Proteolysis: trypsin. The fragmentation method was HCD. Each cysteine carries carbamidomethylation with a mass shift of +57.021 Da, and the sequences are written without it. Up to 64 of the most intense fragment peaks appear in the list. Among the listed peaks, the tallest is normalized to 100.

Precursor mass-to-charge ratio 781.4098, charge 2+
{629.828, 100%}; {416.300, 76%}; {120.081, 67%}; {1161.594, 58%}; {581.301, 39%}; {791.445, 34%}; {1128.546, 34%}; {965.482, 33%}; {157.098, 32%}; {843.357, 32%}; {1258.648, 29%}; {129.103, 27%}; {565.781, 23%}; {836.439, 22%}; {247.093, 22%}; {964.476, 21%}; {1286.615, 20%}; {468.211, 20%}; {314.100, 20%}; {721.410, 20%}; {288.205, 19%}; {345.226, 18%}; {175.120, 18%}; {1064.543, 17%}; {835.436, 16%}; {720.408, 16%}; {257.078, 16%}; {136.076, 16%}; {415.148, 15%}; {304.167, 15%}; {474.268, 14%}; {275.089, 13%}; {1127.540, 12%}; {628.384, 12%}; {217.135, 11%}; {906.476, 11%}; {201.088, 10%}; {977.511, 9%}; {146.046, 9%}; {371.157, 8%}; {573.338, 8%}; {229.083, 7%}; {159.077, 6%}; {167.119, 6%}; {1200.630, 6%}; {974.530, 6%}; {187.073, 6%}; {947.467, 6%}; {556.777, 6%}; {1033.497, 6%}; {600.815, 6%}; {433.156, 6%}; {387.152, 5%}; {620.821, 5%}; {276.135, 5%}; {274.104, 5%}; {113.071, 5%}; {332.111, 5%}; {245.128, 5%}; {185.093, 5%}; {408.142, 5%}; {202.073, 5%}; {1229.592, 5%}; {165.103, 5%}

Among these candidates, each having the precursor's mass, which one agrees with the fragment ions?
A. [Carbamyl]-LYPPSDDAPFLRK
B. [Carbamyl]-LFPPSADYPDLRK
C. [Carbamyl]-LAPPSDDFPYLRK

Pick B, [Carbamyl]-LFPPSADYPDLRK. Per candidate, the matched b and y ions number 2 for A, 12 for B and 2 for C.

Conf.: 99%
Ion assignments:
120.081 → Imm-F
129.103 → a1
136.076 → Imm-Y
157.098 → b1
159.077 → int(SA)
185.093 → int(PS)
187.073 → int(AD)
217.135 → int(FP-CO)
245.128 → int(FP)
274.104 → int(SAD)
304.167 → b2
371.157 → int(PSAD)
416.300 → y3
468.211 → int(PPSAD)
581.301 → y10 2+
620.821 → y11-H2O 2+
628.384 → y5
629.828 → y11 2+
791.445 → y6
906.476 → y7
977.511 → y8
1064.543 → y9
1161.594 → y10
1258.648 → y11